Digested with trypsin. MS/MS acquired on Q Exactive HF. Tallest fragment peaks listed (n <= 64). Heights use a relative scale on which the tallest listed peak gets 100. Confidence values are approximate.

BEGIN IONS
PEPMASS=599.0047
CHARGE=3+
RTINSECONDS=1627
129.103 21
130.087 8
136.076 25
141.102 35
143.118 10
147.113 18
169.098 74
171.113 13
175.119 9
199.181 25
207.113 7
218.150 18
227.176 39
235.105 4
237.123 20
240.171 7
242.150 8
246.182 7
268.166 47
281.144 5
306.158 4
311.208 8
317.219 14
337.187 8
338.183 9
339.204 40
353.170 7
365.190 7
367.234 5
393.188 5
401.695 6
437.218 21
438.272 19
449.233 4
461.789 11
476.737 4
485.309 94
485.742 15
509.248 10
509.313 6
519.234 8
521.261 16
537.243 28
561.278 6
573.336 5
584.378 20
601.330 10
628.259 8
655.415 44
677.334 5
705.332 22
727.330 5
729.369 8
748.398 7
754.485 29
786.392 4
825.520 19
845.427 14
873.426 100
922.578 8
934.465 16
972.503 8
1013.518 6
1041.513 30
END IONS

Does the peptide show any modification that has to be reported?
Modifications to report: none.

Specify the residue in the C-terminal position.
The residue is lysine (K).

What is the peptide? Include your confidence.
* SGPSAHPAPAPAVAVPAVAK [99%]

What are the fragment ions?
129.10 is y1-H2O; 130.09 is y1-NH3; 141.10 is PA-CO internal; 143.12 is AV-CO internal; 147.11 is y1; 169.10 is PA internal; 171.11 is AV internal; 218.15 is y2; 242.15 is AVA internal; 268.17 is PAV internal; 306.16 is AHP internal; 317.22 is y3; 337.19 is PAPA internal; 339.20 is APAV internal; 353.17 is b8++; 367.23 is VAVP internal; 393.19 is PSAH internal; 401.70 is b9++; 437.22 is b10++; 438.27 is PAVAV internal; 461.79 is y10++; 476.74 is b11-H2O++; 485.31 is y5; 485.74 is b11++; 509.25 is a6; 519.23 is b6-H2O; 521.26 is b12++; 537.24 is b6; 561.28 is PSAHPA internal; 584.38 is y6; 655.42 is y7; 677.33 is a8; 705.33 is b8; 754.49 is y8; 825.52 is y9; 845.43 is a10; 873.43 is b10; 922.58 is y10; 1013.52 is a12; 1041.51 is b12

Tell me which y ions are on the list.
y1, y2, y3, y5, y6, y7, y8, y9 and y10.

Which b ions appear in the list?
b6, b8, b9, b10, b11 and b12.

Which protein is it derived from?
Cuticle protein 19 (P45583, Locusta migratoria), residues 118 to 137; it is shared, with other genes numbering 1.

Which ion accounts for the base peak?
At m/z 873.426 the ion is b10, which denotes the first 10 residues (SGPSAHPAPA), charge 1+.